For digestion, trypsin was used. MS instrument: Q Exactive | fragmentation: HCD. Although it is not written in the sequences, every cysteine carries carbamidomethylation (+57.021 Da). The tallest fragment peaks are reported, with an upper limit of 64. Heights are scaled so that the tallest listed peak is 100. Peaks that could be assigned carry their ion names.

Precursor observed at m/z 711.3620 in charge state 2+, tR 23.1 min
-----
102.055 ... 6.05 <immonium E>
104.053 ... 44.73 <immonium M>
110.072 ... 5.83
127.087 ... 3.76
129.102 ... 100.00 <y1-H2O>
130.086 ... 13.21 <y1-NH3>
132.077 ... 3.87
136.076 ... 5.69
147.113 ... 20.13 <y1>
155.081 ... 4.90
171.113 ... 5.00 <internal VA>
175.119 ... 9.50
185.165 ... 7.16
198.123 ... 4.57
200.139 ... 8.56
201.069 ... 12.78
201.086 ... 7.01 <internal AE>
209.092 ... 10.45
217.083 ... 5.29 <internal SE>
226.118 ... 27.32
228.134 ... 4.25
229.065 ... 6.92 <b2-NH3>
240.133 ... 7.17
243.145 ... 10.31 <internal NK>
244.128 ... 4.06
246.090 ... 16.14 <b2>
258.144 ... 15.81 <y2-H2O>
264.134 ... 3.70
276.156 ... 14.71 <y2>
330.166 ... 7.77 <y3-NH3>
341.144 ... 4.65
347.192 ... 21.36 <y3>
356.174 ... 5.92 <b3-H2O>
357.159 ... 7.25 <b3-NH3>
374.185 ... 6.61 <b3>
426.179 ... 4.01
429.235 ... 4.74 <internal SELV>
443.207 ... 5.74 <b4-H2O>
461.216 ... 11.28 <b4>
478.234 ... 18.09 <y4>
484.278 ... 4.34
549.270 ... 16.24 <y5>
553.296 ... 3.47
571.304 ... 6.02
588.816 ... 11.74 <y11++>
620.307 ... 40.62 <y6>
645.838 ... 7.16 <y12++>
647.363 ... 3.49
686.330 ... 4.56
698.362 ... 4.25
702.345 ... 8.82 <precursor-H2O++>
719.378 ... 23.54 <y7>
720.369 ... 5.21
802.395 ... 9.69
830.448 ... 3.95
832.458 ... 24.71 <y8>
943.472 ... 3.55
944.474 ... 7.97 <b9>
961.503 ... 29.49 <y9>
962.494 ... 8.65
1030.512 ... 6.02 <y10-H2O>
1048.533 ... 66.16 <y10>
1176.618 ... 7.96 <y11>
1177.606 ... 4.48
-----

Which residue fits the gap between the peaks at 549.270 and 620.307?
Peak-to-peak difference 71.037; matches alanine (A), residue mass 71.037.

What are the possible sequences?
  MNKSELVAAMAEK - 0.99

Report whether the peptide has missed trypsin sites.
The chain stayed uncut after K3, which makes 1.

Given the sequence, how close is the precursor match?
The m/z should be 711.3600 in theory, so the error is +2.8 ppm.